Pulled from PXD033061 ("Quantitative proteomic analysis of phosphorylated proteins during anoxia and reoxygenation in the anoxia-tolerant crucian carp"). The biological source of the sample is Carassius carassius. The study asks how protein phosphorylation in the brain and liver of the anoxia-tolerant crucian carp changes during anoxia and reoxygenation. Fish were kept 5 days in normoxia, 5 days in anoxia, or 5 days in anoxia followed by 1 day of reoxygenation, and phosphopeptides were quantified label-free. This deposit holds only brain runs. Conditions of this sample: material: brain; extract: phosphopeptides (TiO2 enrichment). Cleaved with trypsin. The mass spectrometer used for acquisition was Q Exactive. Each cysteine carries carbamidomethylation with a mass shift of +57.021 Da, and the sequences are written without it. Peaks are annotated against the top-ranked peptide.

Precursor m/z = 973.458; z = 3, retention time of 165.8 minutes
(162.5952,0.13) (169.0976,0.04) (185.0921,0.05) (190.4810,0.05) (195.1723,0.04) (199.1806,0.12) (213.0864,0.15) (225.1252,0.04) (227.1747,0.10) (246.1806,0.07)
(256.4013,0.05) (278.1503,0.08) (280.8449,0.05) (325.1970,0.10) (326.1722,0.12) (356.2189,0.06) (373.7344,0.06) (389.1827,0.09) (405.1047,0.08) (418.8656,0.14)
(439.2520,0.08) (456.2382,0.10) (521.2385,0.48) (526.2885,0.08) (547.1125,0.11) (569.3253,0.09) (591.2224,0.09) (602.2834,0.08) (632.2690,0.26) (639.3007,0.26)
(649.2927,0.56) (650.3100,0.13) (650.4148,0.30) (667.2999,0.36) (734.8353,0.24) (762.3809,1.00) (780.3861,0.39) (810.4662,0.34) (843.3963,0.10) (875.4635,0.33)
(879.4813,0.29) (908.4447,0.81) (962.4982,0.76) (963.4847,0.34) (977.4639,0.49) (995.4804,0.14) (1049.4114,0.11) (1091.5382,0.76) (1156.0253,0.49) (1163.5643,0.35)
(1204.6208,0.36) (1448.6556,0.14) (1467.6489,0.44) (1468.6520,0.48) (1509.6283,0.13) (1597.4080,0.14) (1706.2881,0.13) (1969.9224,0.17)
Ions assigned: 762.3809 = y6 | 908.4447 = b7 | 1091.5382 = y9 | 962.4982 = y8 | 649.2927 = y5 | 977.4639 = b8-H2O | 521.2385 = y4 | 780.3861 = b6 | 1204.6208 = y10 | 667.2999 = b5 | 1163.5643 = b10 | 810.4662 = b7-H3PO4 | 875.4635 = y7 | 639.3007 = a5 | 632.2690 = y5-NH3 | 995.4804 = b8 | 199.1806 = int IL-CO | 456.2382 = b4-H3PO4 | 227.1747 = int IL | 325.1970 = b3-H3PO4 | 389.1827 = y3-NH3 | 591.2224 = int PAFCD | 569.3253 = b5-H3PO4 | 405.1047 = int CDE | 278.1503 = y2 | 185.0921 = int SP | 169.0976 = int PA
Possible identities: {"RVS(+79.97)MILQSPAFCDELESLIQDQMK": "near certain, 99%"}
Calculated mass: 2917.3425 Da
Intensity explained: 64%
Observed mass: 2917.352 Da